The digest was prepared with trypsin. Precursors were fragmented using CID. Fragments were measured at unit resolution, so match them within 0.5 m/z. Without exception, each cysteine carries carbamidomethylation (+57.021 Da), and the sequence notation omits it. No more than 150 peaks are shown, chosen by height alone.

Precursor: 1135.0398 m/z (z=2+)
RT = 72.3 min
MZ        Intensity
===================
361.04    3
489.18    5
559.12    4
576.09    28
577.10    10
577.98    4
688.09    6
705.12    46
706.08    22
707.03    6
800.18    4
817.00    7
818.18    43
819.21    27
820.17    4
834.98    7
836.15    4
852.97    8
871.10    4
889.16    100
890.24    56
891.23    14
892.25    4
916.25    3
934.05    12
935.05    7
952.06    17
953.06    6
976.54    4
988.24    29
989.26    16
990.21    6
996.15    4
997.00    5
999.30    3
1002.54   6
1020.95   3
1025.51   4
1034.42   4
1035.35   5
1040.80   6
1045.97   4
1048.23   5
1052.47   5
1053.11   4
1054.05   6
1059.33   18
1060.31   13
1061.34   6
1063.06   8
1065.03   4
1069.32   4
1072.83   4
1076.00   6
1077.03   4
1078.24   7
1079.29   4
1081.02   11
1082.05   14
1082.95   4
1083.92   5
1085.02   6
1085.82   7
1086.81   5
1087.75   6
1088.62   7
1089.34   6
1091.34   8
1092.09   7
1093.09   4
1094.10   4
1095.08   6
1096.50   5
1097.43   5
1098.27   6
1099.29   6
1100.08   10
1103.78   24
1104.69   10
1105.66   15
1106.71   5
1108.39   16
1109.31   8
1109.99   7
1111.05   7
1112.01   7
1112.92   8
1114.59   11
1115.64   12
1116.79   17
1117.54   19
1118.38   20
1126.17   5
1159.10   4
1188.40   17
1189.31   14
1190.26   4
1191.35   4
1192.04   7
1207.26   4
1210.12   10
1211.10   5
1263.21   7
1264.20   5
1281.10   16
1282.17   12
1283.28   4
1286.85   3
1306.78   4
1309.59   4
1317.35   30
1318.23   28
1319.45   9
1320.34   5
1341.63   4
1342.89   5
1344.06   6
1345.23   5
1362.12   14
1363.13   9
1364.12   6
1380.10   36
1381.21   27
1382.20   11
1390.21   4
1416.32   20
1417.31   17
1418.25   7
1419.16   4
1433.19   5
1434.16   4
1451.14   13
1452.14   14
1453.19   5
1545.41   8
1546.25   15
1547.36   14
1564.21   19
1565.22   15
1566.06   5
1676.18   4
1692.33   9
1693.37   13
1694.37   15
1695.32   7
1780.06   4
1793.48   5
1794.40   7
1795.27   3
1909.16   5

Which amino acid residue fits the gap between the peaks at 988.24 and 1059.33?
The spacing comes out at 71.09. That corresponds to alanine (A), residue mass 71.04.

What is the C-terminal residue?
K (lysine).

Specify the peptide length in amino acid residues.
Its length is 21 residues.

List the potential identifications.
SSDGETFEVEEAVALESQTIK
How sure: 99%

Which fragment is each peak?
361.04 is y3, 489.18 is y4, 576.09 is y5, 688.09 is y6-NH3, 705.12 is y6, 800.18 is y7-H2O, 818.18 is y7, 819.21 is y7 M+1, 834.98 is b8-H2O, 836.15 is b8-H2O M+1, 852.97 is b8, 871.10 is y8-H2O, 889.16 is y8, 890.24 is y8 M+1, 934.05 is b9-H2O, 935.05 is b9-H2O M+1, 952.06 is b9, 953.06 is b9 M+1, 988.24 is y9, 989.26 is y9 M+1, 1059.33 is y10, 1060.31 is y10 M+1, 1063.06 is b10-H2O, 1081.02 is b10, 1188.40 is y11, 1189.31 is y11 M+1, 1210.12 is b11, 1211.10 is b11 M+1, 1263.21 is b12-H2O, 1264.20 is b12-H2O M+1, 1281.10 is b12, 1282.17 is b12 M+1, 1317.35 is y12, 1318.23 is y12 M+1, 1362.12 is b13-H2O, 1363.13 is b13-H2O M+1, 1380.10 is b13, 1381.21 is b13 M+1, 1416.32 is y13, 1417.31 is y13 M+1, 1451.14 is b14, 1452.14 is b14 M+1, 1545.41 is y14, 1546.25 is b15-H2O, 1547.36 is b15-H2O M+1, 1564.21 is b15, 1565.22 is b15 M+1, 1693.37 is b16, 1694.37 is b16 M+1, 1793.48 is y16, 1794.40 is y16 M+1

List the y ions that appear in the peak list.
y3, y4, y5, y6, y7, y8, y9, y10, y11, y12, y13, y14 and y16.

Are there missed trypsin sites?
None present.

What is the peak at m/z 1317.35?
That's y12 at m/z 1317.35, in other words the last 12 residues (EEAVALESQTIK), charge 1+.

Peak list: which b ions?
b8, b9, b10, b11, b12, b13, b14, b15 and b16.